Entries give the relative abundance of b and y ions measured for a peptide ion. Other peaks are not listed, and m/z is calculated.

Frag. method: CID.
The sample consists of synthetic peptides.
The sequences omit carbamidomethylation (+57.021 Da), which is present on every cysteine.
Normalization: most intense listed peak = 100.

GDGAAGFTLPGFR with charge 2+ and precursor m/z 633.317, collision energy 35
```
230.077,2 = b3
301.114,10 = b4
372.151,13 = b5
379.209,3 = y3
429.173,7 = b6
447.745,2 = y8++
476.262,100 = y4
483.264,2 = y9++
518.782,2 = y10++
547.293,4 = y11++
576.241,17 = b7
589.346,33 = y5
604.807,8 = y12++
677.289,11 = b8
690.393,57 = y6
790.373,38 = b9
837.462,26 = y7
887.426,1 = b10
894.483,65 = y8
965.520,26 = y9
1091.516,3 = b12
```

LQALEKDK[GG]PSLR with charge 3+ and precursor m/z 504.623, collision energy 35
```
242.150,9 = b2
313.187,3 = b3
357.716,2 = y5++
472.288,5 = y4
479.277,2 = y7++
520.790,2 = b8++
543.799,4 = y8++
600.341,14 = y9++
635.859,100 = y10++
699.889,3 = y11++
714.426,1 = y5
```

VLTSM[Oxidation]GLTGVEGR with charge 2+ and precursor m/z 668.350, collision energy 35
```
213.160,8 = b2
232.140,22 = y2
314.207,11 = b3
361.183,57 = y3
401.239,5 = b4
460.251,13 = y4
468.234,11 = y9++
511.750,11 = y10++
517.273,73 = y5
548.275,17 = b5
562.274,89 = y11++
605.296,5 = b6
618.321,100 = y6
718.380,21 = b7
731.405,14 = y7
788.426,78 = y8
819.428,17 = b8
876.450,6 = b9
935.461,32 = y9
975.518,30 = b10
1022.494,43 = y10
1104.561,19 = b11
1123.541,52 = y11
1161.582,5 = b12
```

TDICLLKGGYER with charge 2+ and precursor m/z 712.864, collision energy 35
```
330.166,2 = b3
411.727,1 = y7++
467.225,2 = y3
468.269,3 = y8++
490.197,7 = b4
524.246,7 = y4
548.284,16 = y9++
581.268,57 = y5
603.281,13 = b5
604.826,100 = y10++
625.808,1 = b11++
662.340,5 = y11++
709.363,3 = y6
716.365,4 = b6
822.447,26 = y7
844.460,1 = b7
901.481,4 = b8
935.531,17 = y8
958.503,1 = b9
1095.562,10 = y9
1208.646,1 = y10
1250.609,3 = b11
```

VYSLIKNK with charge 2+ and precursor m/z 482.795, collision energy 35
```
261.156,10 = y2
263.139,25 = b2
350.171,14 = b3
351.729,25 = y6++
352.721,3 = b6++
389.251,19 = y3
409.742,7 = b7++
433.261,41 = y7++
463.255,7 = b4
502.335,19 = y4
576.339,5 = b5
615.419,14 = y5
702.451,100 = y6
704.434,10 = b6
818.477,3 = b7
865.514,5 = y7
```

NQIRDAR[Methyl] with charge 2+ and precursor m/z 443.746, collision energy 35
```
189.135,3 = y1
243.109,5 = b2
260.172,82 = y2
356.193,1 = b3
375.199,1 = y3
386.725,2 = y6++
512.294,1 = b4
627.321,100 = b5
698.358,2 = b6
```

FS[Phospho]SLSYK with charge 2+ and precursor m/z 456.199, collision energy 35
```
147.113,12 = y1
299.166,1 = y5++
310.176,34 = y2
315.074,56 = b2
382.665,1 = y6++
397.208,57 = y3
402.106,4 = b3
510.292,24 = y4
515.190,9 = b4
597.324,100 = y5
602.222,3 = b5
764.323,44 = y6
765.286,14 = b6
```

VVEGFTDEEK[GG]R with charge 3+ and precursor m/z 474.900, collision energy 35
```
175.119,1 = y1
199.144,12 = b2
328.187,1 = b3
395.688,2 = y5++
417.257,5 = y2
446.212,5 = y6++
519.746,2 = y7++
532.277,1 = b5
546.299,3 = y3
548.257,13 = y8++
612.778,100 = y9++
662.312,9 = y10++
675.342,1 = y4
```

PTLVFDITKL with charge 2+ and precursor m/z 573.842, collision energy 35
```
199.108,28 = b2
260.197,13 = y2
295.181,5 = y5++
312.192,28 = b3
361.245,17 = y3
411.260,42 = b4
418.250,12 = y7++
474.329,45 = y4
508.295,100 = b9++
525.316,5 = y9++
558.329,28 = b5
589.356,23 = y5
673.356,17 = b6
736.424,68 = y6
786.440,19 = b7
835.492,51 = y7
887.487,45 = b8
948.576,77 = y8
1015.582,21 = b9
1049.624,9 = y9
```

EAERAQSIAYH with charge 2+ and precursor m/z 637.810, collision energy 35
```
319.140,20 = y2
390.177,17 = y3
443.225,2 = b8++
473.249,11 = y8++
478.743,4 = b9++
486.231,4 = b4
503.261,6 = y4
537.770,4 = y9++
557.268,5 = b5
560.275,13 = b10++
573.289,21 = y10++
590.293,15 = y5
685.326,13 = b6
718.352,4 = y6
772.358,6 = b7
789.389,4 = y7
885.442,33 = b8
956.480,51 = b9
1074.533,2 = y9
1119.543,100 = b10
```

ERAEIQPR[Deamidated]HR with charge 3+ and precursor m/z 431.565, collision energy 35
```
156.593,3 = y2++
175.119,13 = y1
243.619,2 = b4++
283.662,49 = y4++
286.151,10 = b2
300.161,10 = b5++
312.178,18 = y2
347.691,2 = y5++
357.188,1 = b3
364.190,30 = b6++
404.233,8 = y6++
412.717,10 = b7++
469.263,6 = y3
486.231,22 = b4
559.789,3 = b9++
566.316,100 = y4
582.323,4 = y9++
599.315,34 = b5
694.374,1 = y5
727.373,27 = b6
```

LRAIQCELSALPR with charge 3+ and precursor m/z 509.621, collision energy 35
```
272.172,24 = y2
291.690,4 = b5++
328.708,10 = y6++
371.705,7 = b6++
385.256,36 = y3
393.229,2 = y7++
436.226,34 = b7++
454.314,6 = b4
456.293,44 = y4
473.245,11 = y8++
492.768,100 = b8++
536.284,45 = b9++
537.274,6 = y9++
543.325,97 = y5
571.803,32 = b10++
582.372,8 = b5
628.345,29 = b11++
629.335,7 = y11++
656.409,21 = y6
707.385,1 = y12++
742.403,2 = b6
785.452,3 = y7
871.445,13 = b7
945.482,2 = y8
984.530,3 = b8
```

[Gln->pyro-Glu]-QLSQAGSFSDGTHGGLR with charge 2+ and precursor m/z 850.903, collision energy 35
```
288.203,5 = y2
312.155,5 = b3
345.224,5 = y3
402.246,25 = y4
406.704,1 = y8++
440.214,18 = b4
450.220,2 = y9++
511.251,42 = b5
523.754,3 = y10++
539.305,21 = y5
567.270,4 = y11++
568.273,17 = b6
595.781,9 = y12++
631.300,13 = y13++
640.353,8 = y6
650.284,1 = b13++
655.305,8 = b7
678.794,11 = b14++
695.329,4 = y14++
697.374,100 = y7
738.845,10 = y15++
763.847,1 = b16++
795.387,4 = y16++
802.373,4 = b8
812.401,53 = y8
889.405,4 = b9
899.433,63 = y9
1004.432,1 = b10
1046.501,39 = y10
1133.533,23 = y11
1190.555,54 = y12
1261.592,21 = y13
1299.560,14 = b13
1356.582,5 = b14
1413.603,7 = b15
1526.687,8 = b16
```

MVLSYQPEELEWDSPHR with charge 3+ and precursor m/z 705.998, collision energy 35
```
231.116,16 = b2
344.200,6 = b3
431.232,3 = b4
496.263,6 = y4
697.820,13 = y11++
722.354,3 = b6
761.850,23 = y12++
797.369,3 = y6
843.381,52 = y13++
886.897,100 = y14++
992.974,19 = y16++
```